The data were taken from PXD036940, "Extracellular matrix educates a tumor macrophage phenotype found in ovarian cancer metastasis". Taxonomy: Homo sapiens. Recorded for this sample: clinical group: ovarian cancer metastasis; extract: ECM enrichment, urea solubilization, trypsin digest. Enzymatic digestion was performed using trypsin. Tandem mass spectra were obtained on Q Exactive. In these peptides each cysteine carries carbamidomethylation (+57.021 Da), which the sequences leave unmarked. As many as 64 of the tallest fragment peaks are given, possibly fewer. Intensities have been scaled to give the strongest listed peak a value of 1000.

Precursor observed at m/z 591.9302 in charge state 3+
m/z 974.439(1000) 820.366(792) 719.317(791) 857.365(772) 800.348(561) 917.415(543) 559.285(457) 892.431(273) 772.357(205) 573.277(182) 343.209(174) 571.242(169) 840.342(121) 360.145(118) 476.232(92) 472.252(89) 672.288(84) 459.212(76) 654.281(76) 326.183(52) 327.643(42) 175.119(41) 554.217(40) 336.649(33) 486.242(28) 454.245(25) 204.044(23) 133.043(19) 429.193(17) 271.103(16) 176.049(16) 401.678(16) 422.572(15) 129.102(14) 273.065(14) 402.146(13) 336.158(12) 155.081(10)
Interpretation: (+43.01)-CRPNTQGPTCSEPAR (prob. 90%)
Modifications: carbamylation on the N-terminus
Elemental formula: C68H112N26O26S2
Theoretical neutral mass: 1772.7683 Da
Precursor error: +0.3 ppm
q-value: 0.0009
Order not shown by the fragments: P3-N4, P13-A14
Peak identities:
m/z 974.439(1000) [y9] 820.366(792) [y7] 719.317(791) [y6] 857.365(772) [b7] 800.348(561) [b6] 917.415(543) [y8] 559.285(457) [y5] 892.431(273) [unassigned] 772.357(205) [a6] 573.277(182) [unassigned] 343.209(174) [y3] 571.242(169) [b4] 840.342(121) [b7-NH3] 360.145(118) [b2] 476.232(92) [unassigned] 472.252(89) [y4] 672.288(84) [b5] 459.212(76) [y8++] 654.281(76) [b5-H2O] 326.183(52) [y3-NH3] 327.643(42) [b5-H2O++] 175.119(41) [y1] 554.217(40) [b4-NH3] 336.649(33) [b5++] 486.242(28) [unassigned] 454.245(25) [y4-H2O] 204.044(23) [b1] 133.043(19) [imm C(cam)] 429.193(17) [b7++] 271.103(16) [unassigned] 176.049(16) [a1] 401.678(16) [y7-H2O++] 422.572(15) [unassigned] 129.102(14) [unassigned] 273.065(14) [unassigned] 402.146(13) [unassigned] 336.158(12) [unassigned] 155.081(10) [internal-GP]